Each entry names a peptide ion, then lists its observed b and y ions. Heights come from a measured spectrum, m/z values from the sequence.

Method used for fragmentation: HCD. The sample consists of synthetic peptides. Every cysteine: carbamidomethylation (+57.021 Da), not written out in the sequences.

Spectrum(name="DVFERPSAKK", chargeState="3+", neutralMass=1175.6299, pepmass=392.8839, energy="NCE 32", peakList=[(147.113, 758, "y1"), (215.103, 196, "b2"), (275.208, 134, "y2"), (343.719, 80, "y6^2"), (346.245, 23, "y3"), (408.240, 268, "y7^2"), (433.277, 25, "y4"), (481.775, 999, "y8^2"), (530.330, 123, "y5"), (647.315, 11, "b5"), (686.431, 54, "y6"), (815.473, 75, "y7")])

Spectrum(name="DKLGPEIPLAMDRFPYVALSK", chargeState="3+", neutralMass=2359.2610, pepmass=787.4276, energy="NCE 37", peakList=[(147.113, 394, "y1"), (234.145, 999, "y2"), (244.129, 854, "b2"), (347.229, 356, "y3"), (357.213, 681, "b3"), (414.235, 227, "b4"), (418.266, 344, "y4"), (511.287, 21, "b5"), (517.334, 97, "y5"), (540.814, 27, "y9^2"), (640.330, 72, "b6"), (663.847, 15, "y11^2"), (680.398, 13, "y6"), (753.414, 152, "b7"), (755.908, 26, "y13^2"), (777.451, 102, "y7"), (792.416, 45, "b14^2"), (804.434, 446, "y14^2"), (850.467, 17, "b8"), (860.976, 87, "y15^2"), (922.474, 51, "b16^2"), (924.519, 36, "y8"), (925.498, 35, "y16^2"), (963.551, 32, "b9"), (972.008, 26, "b17^2"), (974.024, 88, "y17^2"), (1002.535, 98, "y18^2"), (1007.527, 31, "b18^2"), (1034.588, 13, "b10"), (1059.077, 31, "y19^2"), (1080.620, 126, "y9"), (1195.647, 42, "y10"), (1326.688, 92, "y11"), (1397.725, 106, "y12"), (1510.809, 67, "y13"), (1607.861, 893, "y14"), (1720.945, 27, "y15")])

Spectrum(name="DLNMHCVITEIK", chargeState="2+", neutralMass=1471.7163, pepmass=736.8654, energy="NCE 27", peakList=[(147.113, 600, "y1"), (229.118, 278, "b2"), (260.197, 999, "y2"), (343.161, 739, "b3"), (389.239, 109, "y3"), (474.202, 58, "b4"), (490.287, 371, "y4"), (500.268, 474, "y8^2"), (542.749, 120, "b9^2"), (565.788, 412, "y9^2"), (603.371, 235, "y5"), (607.271, 133, "b10^2"), (611.261, 194, "b5"), (622.810, 940, "y10^2"), (679.352, 627, "y11^2"), (702.440, 170, "y6"), (771.291, 236, "b6"), (862.470, 709, "y7"), (870.360, 389, "b7"), (983.444, 588, "b8"), (999.529, 860, "y8"), (1084.491, 147, "b9"), (1130.570, 362, "y9"), (1213.534, 859, "b10"), (1244.613, 234, "y10"), (1326.618, 349, "b11")])

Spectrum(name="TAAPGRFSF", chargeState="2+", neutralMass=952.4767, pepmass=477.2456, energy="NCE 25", peakList=[(166.086, 31, "y1"), (173.092, 573, "b2"), (244.129, 253, "b3"), (253.118, 11, "y2"), (341.182, 5, "b4"), (355.685, 744, "y6^2"), (391.203, 383, "y7^2"), (394.706, 4, "b8^2"), (400.187, 2, "y3"), (426.722, 4, "y8^2"), (554.305, 7, "b6"), (556.288, 6, "y4"), (613.309, 86, "y5"), (701.373, 7, "b7"), (710.362, 999, "y6"), (781.399, 393, "y7"), (788.405, 14, "b8"), (852.436, 33, "y8")])

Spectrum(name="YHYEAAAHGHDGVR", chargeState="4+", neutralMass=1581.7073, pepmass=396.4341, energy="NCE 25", peakList=[(175.119, 109, "y1"), (223.622, 40, "y4^2"), (259.797, 282, "y7^3"), (274.187, 57, "y2"), (283.476, 190, "y8^3"), (292.151, 49, "y5^2"), (297.121, 44, "b4^2"), (301.130, 768, "b2"), (307.155, 138, "y9^3"), (320.662, 246, "y6^2"), (330.834, 112, "y10^3"), (331.209, 346, "y3"), (332.640, 50, "b5^2"), (368.158, 14, "b6^2"), (379.834, 69, "b10^3"), (389.191, 999, "y7^2"), (418.176, 38, "b11^3"), (424.710, 674, "y8^2"), (428.202, 231, "y12^3"), (437.183, 9, "b12^3"), (446.236, 240, "y4"), (460.228, 548, "y9^2"), (464.193, 173, "b3"), (472.206, 13, "b8^2"), (473.889, 521, "y13^3"), (495.747, 826, "y10^2"), (500.717, 7, "b9^2"), (560.268, 318, "y11^2"), (569.247, 47, "b10^2"), (583.295, 142, "y5"), (593.235, 280, "b4"), (640.316, 479, "y6"), (641.800, 71, "y12^2"), (664.273, 334, "b5"), (735.310, 162, "b6"), (777.375, 41, "y7"), (806.347, 40, "b7"), (848.412, 13, "y8"), (943.406, 7, "b8"), (1000.427, 11, "b9")])

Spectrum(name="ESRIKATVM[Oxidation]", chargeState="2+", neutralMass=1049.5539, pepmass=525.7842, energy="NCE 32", peakList=[(166.053, 999, "y1"), (265.122, 240, "y2"), (343.203, 21, "b6^2"), (366.169, 23, "y3"), (373.183, 67, "b3"), (393.727, 69, "b7^2"), (437.206, 32, "y4"), (443.261, 133, "b8^2"), (461.263, 176, "y8^2"), (486.267, 47, "b4"), (565.301, 42, "y5"), (614.362, 202, "b5"), (678.385, 26, "y6"), (685.399, 193, "b6"), (786.447, 209, "b7"), (885.515, 288, "b8")])

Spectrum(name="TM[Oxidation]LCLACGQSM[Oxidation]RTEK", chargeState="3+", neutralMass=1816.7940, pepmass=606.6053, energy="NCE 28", peakList=[(147.113, 45, "y1"), (249.090, 228, "b2"), (276.155, 9, "y2"), (362.174, 69, "b3"), (384.189, 8, "y6^2"), (476.729, 9, "y8^2"), (522.205, 34, "b4"), (556.745, 48, "y9^2"), (592.263, 122, "y10^2"), (648.805, 168, "y11^2"), (706.326, 13, "b6"), (721.306, 11, "b12^2"), (728.821, 440, "y12^2"), (767.372, 30, "y6"), (785.363, 999, "y13^2"), (858.880, 53, "y14^2"), (952.452, 30, "y8"), (1112.482, 28, "y9"), (1183.519, 13, "y10"), (1296.604, 12, "y11")])

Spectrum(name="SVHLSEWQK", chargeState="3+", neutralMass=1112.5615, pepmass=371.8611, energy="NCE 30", peakList=[(147.113, 387, "y1"), (162.587, 13, "b3^2"), (187.108, 65, "b2"), (231.129, 73, "y3^2"), (262.645, 50, "b5^2"), (275.171, 303, "y2"), (324.167, 999, "b3"), (327.166, 18, "b6^2"), (437.251, 366, "b4"), (461.251, 533, "y3"), (464.238, 359, "y7^2"), (513.772, 50, "y8^2"), (524.283, 283, "b5"), (590.293, 120, "y4"), (653.325, 125, "b6"), (677.325, 258, "y5"), (790.409, 280, "y6")])

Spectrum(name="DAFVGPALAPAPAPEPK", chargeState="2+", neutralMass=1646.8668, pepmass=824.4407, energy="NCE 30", peakList=[(147.113, 58, "y1"), (187.071, 160, "b2"), (244.166, 215, "y2"), (334.140, 827, "b3"), (403.724, 21, "y8^2"), (433.208, 90, "b4"), (470.261, 311, "y4"), (490.230, 78, "b5"), (541.298, 27, "y5"), (608.340, 25, "y13^2"), (638.351, 468, "y6"), (658.320, 49, "b7"), (709.388, 60, "y7"), (771.404, 46, "b8"), (806.441, 999, "y8"), (842.441, 40, "b9"), (877.478, 494, "y9"), (990.562, 176, "y10"), (1061.599, 69, "y11"), (1158.652, 414, "y12"), (1215.673, 609, "y13"), (1314.742, 67, "y14")])

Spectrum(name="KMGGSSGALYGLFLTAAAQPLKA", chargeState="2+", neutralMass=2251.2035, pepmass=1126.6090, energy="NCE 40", peakList=[(218.150, 999, "y2"), (260.143, 42, "b2"), (317.164, 63, "b3"), (331.234, 191, "y3"), (428.287, 759, "y4"), (461.218, 57, "b5"), (505.242, 121, "b11^2"), (561.784, 96, "b12^2"), (605.271, 41, "b7"), (627.382, 63, "y6"), (635.318, 88, "b13^2"), (676.308, 233, "b8"), (698.420, 79, "y7"), (742.384, 69, "b15^2"), (769.457, 53, "y8"), (789.392, 231, "b9"), (870.504, 50, "y9"), (952.456, 117, "b10"), (1009.477, 253, "b11"), (1122.561, 391, "b12"), (1269.630, 117, "b13"), (1382.714, 32, "b14")])

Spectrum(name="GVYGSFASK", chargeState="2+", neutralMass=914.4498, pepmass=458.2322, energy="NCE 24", peakList=[(147.113, 17, "y1"), (157.097, 371, "b2"), (234.145, 41, "y2"), (270.145, 2, "y5^2"), (305.182, 34, "y3"), (320.160, 57, "b3"), (377.182, 16, "b4"), (380.187, 871, "y7^2"), (429.721, 19, "y8^2"), (452.250, 35, "y4"), (464.214, 3, "b5"), (539.282, 99, "y5"), (596.304, 503, "y6"), (611.282, 1, "b6"), (682.320, 2, "b7"), (759.367, 999, "y7"), (769.352, 3, "b8")])

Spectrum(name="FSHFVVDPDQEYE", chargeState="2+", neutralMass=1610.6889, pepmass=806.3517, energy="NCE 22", peakList=[(148.060, 170, "y1"), (235.108, 6, "b2"), (311.124, 999, "y2"), (372.167, 67, "b3"), (440.166, 99, "y3"), (465.229, 7, "b8^2"), (519.235, 101, "b4"), (522.743, 39, "b9^2"), (568.225, 69, "y4"), (586.772, 226, "b10^2"), (618.303, 283, "b5"), (651.293, 854, "b11^2"), (717.372, 584, "b6"), (732.818, 468, "y12^2"), (732.825, 468, "b12^2"), (780.305, 401, "y6"), (832.399, 674, "b7"), (895.332, 274, "y7"), (929.452, 20, "b8"), (994.400, 48, "y8"), (1044.479, 137, "b9"), (1093.468, 14, "y9"), (1172.537, 213, "b10"), (1240.537, 8, "y10"), (1301.580, 624, "b11"), (1464.628, 30, "y12"), (1464.643, 30, "b12")])

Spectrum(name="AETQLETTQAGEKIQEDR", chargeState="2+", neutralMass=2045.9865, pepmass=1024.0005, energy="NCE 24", peakList=[(175.119, 786, "y1"), (290.146, 372, "y2"), (419.188, 155, "y3"), (430.193, 198, "b4"), (543.277, 376, "b5"), (547.247, 588, "y4"), (660.331, 205, "y5"), (672.320, 414, "b6"), (688.344, 170, "y12^2"), (752.866, 212, "y13^2"), (773.368, 155, "b7"), (788.426, 543, "y6"), (809.408, 431, "y14^2"), (873.437, 315, "y15^2"), (923.961, 999, "y16^2"), (974.490, 784, "y8"), (1002.474, 378, "b9"), (1045.527, 935, "y9"), (1073.511, 370, "b10"), (1173.586, 501, "y10"), (1274.634, 603, "y11"), (1375.681, 892, "y12"), (1500.754, 178, "b14"), (1504.724, 575, "y13"), (1617.808, 344, "y14"), (1872.882, 385, "b17")])